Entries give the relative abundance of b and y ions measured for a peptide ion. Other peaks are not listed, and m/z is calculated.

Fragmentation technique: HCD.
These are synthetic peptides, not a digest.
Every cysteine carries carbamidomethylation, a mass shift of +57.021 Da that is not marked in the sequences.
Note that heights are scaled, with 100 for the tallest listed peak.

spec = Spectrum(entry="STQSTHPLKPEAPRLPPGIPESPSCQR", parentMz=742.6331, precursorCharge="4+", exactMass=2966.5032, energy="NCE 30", peakList={175.12: (4, "y1"), 189.09: (7, "b2"), 324.15: (11, "y5 2+"), 367.67: (8, "y6 2+"), 463.21: (1, "y3"), 480.71: (100, "y8 2+"), 550.24: (8, "y4"), 580.98: (1, "b16 3+"), 614.29: (6, "y11 2+"), 632.34: (7, "b18 3+"), 642.28: (13, "b6"), 647.29: (45, "y5"), 670.04: (4, "b19 3+"), 734.33: (55, "y6"), 739.34: (1, "b7"), 776.08: (3, "y21 3+"), 821.77: (4, "y22 3+"), 822.45: (4, "b15 2+"), 845.94: (5, "y15 2+"), 852.42: (4, "b8"), 855.45: (4, "y23 3+"), 863.37: (21, "y7"), 881.46: (3, "y16 2+"), 884.46: (14, "y24 3+"), 927.15: (11, "y25 3+"), 948.01: (57, "b18 2+"), 960.42: (57, "y8"), 980.52: (11, "b9"), 994.50: (25, "y18 2+"), 1004.55: (94, "b19 2+"), 1058.55: (3, "y19 2+"), 1117.60: (4, "b21 2+"), 1163.62: (6, "y21 2+")})

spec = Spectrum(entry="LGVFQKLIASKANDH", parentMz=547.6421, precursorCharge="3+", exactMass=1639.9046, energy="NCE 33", peakList={156.08: (100, "y1"), 171.11: (21, "b2"), 270.18: (14, "b3"), 271.10: (10, "y2"), 292.64: (5, "y5 2+"), 336.16: (9, "y6 2+"), 371.68: (12, "y7 2+"), 385.15: (9, "y3"), 428.22: (2, "y8 2+"), 456.18: (28, "y4"), 484.76: (6, "y9 2+"), 545.31: (5, "b5"), 548.81: (18, "y10 2+"), 584.28: (8, "y5"), 612.84: (9, "y11 2+"), 671.31: (25, "y6"), 673.40: (13, "b6"), 686.37: (43, "y12 2+"), 735.91: (7, "y13 2+"), 742.35: (43, "y7"), 764.42: (30, "y14 2+"), 855.43: (23, "y8"), 899.57: (6, "b8"), 968.52: (17, "y9"), 1096.61: (6, "y10")})

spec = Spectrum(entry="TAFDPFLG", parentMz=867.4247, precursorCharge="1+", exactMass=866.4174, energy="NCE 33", peakList={173.09: (49, "b2"), 189.12: (8, "y2"), 320.16: (10, "b3"), 336.19: (14, "y3"), 433.24: (100, "y4"), 435.19: (39, "b4"), 532.24: (20, "b5"), 548.27: (10, "y5"), 679.31: (29, "b6"), 792.39: (15, "b7")})

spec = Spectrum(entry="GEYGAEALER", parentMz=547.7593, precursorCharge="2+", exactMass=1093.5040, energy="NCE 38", peakList={175.12: (46, "y1"), 187.07: (38, "b2"), 304.16: (13, "y2"), 350.13: (4, "b3"), 407.16: (2, "b4"), 417.25: (15, "y3"), 488.28: (49, "y4"), 617.33: (33, "y5"), 688.36: (31, "y6"), 745.38: (100, "y7"), 908.45: (33, "y8")})

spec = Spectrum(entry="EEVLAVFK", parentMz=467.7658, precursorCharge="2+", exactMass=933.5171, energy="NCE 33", peakList={147.11: (30, "y1"), 259.09: (22, "b2"), 289.19: (3, "y5 2+"), 294.18: (100, "y2"), 338.72: (2, "y6 2+"), 358.16: (3, "b3"), 393.25: (38, "y3"), 464.29: (95, "y4"), 542.28: (2, "b5"), 577.37: (84, "y5"), 676.44: (47, "y6"), 805.48: (6, "y7")})

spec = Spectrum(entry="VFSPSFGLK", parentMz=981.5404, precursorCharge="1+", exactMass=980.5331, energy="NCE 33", peakList={147.11: (10, "y1"), 247.14: (9, "b2"), 260.20: (6, "y2"), 317.22: (26, "y3"), 334.18: (9, "b3"), 431.23: (2, "b4"), 464.29: (34, "y4"), 518.26: (3, "b5"), 551.32: (12, "y5"), 648.37: (100, "y6"), 665.33: (3, "b6"), 722.35: (6, "b7"), 735.40: (45, "y7"), 835.43: (7, "b8"), 882.47: (10, "y8")})

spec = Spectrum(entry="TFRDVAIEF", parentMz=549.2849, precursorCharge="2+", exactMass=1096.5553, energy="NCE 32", peakList={166.09: (72, "y1"), 249.12: (2, "b2"), 295.13: (4, "y2"), 345.68: (1, "b6 2+"), 405.22: (3, "b3"), 408.21: (1, "y3"), 520.25: (8, "b4"), 619.32: (10, "b5"), 690.36: (100, "b6"), 803.44: (73, "b7"), 849.45: (2, "y7"), 932.48: (48, "b8")})

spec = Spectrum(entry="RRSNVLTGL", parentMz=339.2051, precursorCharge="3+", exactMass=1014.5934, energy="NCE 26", peakList={132.10: (34, "y1"), 189.12: (18, "y2"), 257.65: (10, "b4 2+"), 307.18: (26, "b5 2+"), 363.72: (29, "b6 2+"), 400.24: (26, "b3"), 414.25: (30, "b7 2+"), 442.76: (100, "b8 2+"), 613.35: (4, "b5"), 726.44: (2, "b6")})